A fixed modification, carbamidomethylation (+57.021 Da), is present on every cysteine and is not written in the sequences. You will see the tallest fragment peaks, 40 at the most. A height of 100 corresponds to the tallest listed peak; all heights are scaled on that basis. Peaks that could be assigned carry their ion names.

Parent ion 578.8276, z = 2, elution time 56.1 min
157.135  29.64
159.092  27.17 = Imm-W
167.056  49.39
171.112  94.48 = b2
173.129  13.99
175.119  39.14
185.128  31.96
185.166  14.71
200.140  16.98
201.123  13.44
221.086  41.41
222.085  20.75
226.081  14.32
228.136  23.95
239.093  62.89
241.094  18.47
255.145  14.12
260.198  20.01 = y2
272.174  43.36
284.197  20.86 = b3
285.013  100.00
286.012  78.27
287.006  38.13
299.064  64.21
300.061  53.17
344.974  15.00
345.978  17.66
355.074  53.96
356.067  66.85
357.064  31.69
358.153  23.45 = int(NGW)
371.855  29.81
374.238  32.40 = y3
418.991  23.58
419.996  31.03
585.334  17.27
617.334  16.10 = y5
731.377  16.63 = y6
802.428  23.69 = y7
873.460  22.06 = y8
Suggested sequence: AVLAANGWNLK
ID confidence: confident, 99%
Molecular formula: C53H85N15O14; Monoisotopic mass: 1155.6400 Da; Error: +0.5 ppm; Explained intensity: 22%; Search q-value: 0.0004; Residues the ladder does not order: A1-V2, G7-W8, L10-K11

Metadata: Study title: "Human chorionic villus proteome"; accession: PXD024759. Sample from Homo sapiens. Sample details: material: chorionic villus. enzyme=trypsin. MS/MS acquired on Q Exactive.